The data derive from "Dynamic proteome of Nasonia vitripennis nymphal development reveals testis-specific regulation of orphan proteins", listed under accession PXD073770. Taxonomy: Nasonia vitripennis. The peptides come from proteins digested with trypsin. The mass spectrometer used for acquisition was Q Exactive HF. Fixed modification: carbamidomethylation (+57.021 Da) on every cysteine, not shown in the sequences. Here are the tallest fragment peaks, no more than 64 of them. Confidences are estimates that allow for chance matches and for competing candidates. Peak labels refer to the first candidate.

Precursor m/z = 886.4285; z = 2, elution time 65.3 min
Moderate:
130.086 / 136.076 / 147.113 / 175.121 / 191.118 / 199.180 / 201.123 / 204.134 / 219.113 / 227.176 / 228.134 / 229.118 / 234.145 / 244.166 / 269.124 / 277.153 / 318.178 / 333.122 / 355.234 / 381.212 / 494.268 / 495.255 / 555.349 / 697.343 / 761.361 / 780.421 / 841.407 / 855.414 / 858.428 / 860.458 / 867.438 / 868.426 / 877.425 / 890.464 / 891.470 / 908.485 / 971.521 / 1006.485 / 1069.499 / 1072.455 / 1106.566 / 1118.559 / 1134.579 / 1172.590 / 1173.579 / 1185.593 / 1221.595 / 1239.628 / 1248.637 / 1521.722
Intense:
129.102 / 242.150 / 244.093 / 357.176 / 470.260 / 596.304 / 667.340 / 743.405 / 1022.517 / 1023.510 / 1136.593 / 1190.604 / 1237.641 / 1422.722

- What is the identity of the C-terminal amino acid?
  Lysine, symbol K.

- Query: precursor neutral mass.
  Neutral mass: 1770.842 Da; formula: (m/z − 1.00728) × 2.

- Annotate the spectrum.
  147.113 → y1 +K
234.145 → y2 +S
381.212 → y3 +F
495.255 → y4 +N
596.304 → y5 +T
667.340 → y6 +A
780.421 → y7 +L
908.485 → y8 +Q
1023.510 → y9 +D
1136.593 → y10 +L
1237.641 → y11 +T
1422.722 → y13 +GQ
129.102 → y1-H2O
130.086 → y1-NH3
890.464 → y8-H2O
1006.485 → y9-NH3
877.425 → parent-H2O(2+)
333.122 → M[Oxidation]GQ internal
357.176 → LDQ internal
470.260 → LDQL internal

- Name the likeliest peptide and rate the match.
  TTM[Oxidation]GQTLDQLATNFSK
Estimated probability: 99%
Probable co-eluting peptide: FATDDSYLDPTNLNGK/2 at m/z 885.91, with y2 204.134, b2 219.113, y3 318.178, y7 743.405, y8 858.428, y9 971.521, y10 1134.579